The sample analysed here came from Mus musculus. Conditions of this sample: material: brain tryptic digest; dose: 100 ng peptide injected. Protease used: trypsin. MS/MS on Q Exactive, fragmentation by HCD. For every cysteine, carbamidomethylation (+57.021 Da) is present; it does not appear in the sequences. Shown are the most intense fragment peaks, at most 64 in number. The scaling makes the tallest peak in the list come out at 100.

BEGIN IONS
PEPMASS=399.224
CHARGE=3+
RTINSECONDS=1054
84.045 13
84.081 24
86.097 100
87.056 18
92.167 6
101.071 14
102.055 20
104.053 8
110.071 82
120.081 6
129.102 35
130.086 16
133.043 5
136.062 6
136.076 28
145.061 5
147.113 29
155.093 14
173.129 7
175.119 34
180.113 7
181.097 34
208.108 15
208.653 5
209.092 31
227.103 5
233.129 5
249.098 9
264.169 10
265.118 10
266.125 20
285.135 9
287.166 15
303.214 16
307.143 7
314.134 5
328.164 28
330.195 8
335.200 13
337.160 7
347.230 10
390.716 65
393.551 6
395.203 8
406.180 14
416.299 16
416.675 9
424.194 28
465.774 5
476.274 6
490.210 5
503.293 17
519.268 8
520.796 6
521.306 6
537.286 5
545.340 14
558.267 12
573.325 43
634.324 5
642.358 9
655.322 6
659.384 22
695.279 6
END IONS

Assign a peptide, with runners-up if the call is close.
HQASINELKR, probability 99%

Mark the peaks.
{"84.045": "imm(E-H2O)", "84.081": "imm(K-NH3)", "86.097": "imm(L/I)", "87.056": "imm(N)", "101.071": "imm(Q)", "102.055": "imm(E)", "110.071": "imm(H)", "175.119": "y1", "208.653": "y3^2+", "249.098": "b2-NH3", "264.169": "y4-H2O^2+", "266.125": "b2", "303.214": "y2", "330.195": "y5^2+", "337.160": "b3", "393.551": "parent-NH3^3+", "406.180": "b4-H2O", "416.299": "y3", "424.194": "b4", "465.774": "y8^2+", "519.268": "b5-H2O", "520.796": "y9-H2O^2+", "545.340": "y4", "642.358": "y5-NH3", "659.384": "y5"}

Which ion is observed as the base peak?
The ion imm(L/I) accounts for m/z 86.097: the immonium ion of leucine or isoleucine.

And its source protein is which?
Band 4.1-like protein 1 (Epb41l1, Q9Z2H5), residues 507 to 516.

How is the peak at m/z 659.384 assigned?
The ion y5 accounts for m/z 659.384: the last 5 residues (NELKR), charge 1+.